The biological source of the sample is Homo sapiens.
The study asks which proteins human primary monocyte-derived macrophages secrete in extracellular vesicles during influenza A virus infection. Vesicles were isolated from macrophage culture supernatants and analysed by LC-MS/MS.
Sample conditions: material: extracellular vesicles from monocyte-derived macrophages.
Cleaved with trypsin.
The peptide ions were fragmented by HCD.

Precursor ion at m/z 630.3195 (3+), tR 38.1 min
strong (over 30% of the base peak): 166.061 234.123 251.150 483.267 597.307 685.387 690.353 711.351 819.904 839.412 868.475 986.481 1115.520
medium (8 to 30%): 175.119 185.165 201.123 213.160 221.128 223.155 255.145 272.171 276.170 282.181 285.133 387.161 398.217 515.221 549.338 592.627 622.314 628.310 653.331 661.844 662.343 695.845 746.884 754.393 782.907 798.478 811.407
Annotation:
175.119	y1 +R
272.171	y2 +P
483.267	y4 +PN
597.307	y5 +N
711.351	y6 +N
839.412	y7 +Q
986.481	y8 +F
1115.520	y9 +E
622.314	y10++ +K
695.845	y11++ +F
819.904	y13++ +FT
592.627	y14+++ +H
251.150	b2 +IH
398.217	b3 +F
255.145	y2-NH3
223.155	a2
276.170	internal FK
285.133	internal HF
Leading candidate: IHFTFKEFQNNPNPR (confidence 0.99)
Modified residues: none; Molecular formula: C87H125N25O23; Calculated mass: 1887.9380 Da; Error: -0.7 ppm; Bonds covered: 13 of 14; Source protein: Integrin alpha-M (ITGAM, P11215); Position in protein: 198-212